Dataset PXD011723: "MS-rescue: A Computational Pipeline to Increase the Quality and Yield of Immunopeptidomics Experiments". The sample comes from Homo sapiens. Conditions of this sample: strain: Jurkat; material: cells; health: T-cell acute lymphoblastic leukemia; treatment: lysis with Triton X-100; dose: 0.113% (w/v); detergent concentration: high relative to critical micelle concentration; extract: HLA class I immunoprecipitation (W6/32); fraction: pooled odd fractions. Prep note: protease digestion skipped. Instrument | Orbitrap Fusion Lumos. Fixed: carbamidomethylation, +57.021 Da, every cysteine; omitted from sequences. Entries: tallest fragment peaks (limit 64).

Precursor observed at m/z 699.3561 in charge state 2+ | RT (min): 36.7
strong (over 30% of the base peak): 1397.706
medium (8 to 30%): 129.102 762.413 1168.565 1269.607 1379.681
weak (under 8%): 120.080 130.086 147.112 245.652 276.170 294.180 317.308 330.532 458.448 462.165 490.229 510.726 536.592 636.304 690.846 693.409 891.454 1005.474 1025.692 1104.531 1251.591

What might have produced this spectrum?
{"KTYNEPGSQVFK": "99%"}

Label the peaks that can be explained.
120.080 -> imm(F), 129.102 -> y1-H2O, 130.086 -> y1-NH3, 147.112 -> y1, 276.170 -> y2-H2O, 294.180 -> y2, 490.229 -> b4-NH3, 636.304 -> b5, 690.846 -> prec-NH3^2, 762.413 -> y7, 891.454 -> y8, 1104.531 -> b10, 1168.565 -> y10, 1251.591 -> b11, 1269.607 -> y11, 1397.706 -> prec

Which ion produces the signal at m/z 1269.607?
m/z 1269.607 is identified as y11, representing the last 11 residues (TYNEPGSQVFK), charge 1+.

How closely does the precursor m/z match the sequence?
The error is -0.7 ppm relative to the theoretical m/z of 699.3566.

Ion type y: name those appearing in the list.
y1, y2, y7, y8, y10 and y11.

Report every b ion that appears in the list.
b5, b10 and b11.